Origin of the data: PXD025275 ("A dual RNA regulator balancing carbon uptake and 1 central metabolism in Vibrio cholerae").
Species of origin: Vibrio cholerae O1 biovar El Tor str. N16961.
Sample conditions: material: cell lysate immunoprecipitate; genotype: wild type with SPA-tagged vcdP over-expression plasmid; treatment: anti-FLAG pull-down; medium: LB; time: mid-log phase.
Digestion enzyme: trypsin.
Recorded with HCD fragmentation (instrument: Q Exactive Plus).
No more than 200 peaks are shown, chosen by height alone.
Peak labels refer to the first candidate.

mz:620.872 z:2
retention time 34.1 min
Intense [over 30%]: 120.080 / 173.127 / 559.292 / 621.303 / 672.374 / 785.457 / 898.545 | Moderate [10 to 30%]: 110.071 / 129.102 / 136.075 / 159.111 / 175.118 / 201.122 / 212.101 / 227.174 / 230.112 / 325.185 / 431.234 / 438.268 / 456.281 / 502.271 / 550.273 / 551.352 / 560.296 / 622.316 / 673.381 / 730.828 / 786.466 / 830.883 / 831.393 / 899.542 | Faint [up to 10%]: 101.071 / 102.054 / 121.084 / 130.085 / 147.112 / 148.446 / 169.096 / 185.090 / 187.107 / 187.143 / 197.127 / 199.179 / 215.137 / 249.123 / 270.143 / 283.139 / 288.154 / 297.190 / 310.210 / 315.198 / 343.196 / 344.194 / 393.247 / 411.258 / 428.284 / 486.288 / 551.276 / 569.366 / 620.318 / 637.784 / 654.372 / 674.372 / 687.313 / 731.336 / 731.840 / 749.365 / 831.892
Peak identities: 175.118 is y1 +R | 431.234 is y5 | 502.271 is y6 +A | 559.292 is y7 +G | 672.374 is y8 +I | 785.457 is y9 +L | 898.545 is y10 +L | 230.112 is b3 +GAT | 343.196 is b4 +I | 456.281 is b5 +L | 569.366 is b6 +L | 212.101 is b3-H2O | 325.185 is b4-H2O | 438.268 is b5-H2O | 551.352 is b6-H2O | 101.071 is a2 | 315.198 is a4 | 428.284 is a5 | 187.143 is internal TI-CO | 197.127 is internal TI-H2O | 199.179 is internal IL-CO | 215.137 is internal TI | 227.174 is internal IL | 560.296 is y7 isotope | 673.381 is y8 isotope | 786.466 is y9 isotope | 899.542 is y10 isotope
Candidates, best first:
* GATILLIGAGGAAR | 0.99
Modified residues: none
Chemical formula: C54H97N17O16
Theoretical neutral mass: 1239.7299 Da
Source protein: Shikimate dehydrogenase (NADP(+)) (aroE, Q9KVT3)
Position in protein: 123-136
Taxon: Vibrio cholerae
Precursor neutral mass: 1239.729 Da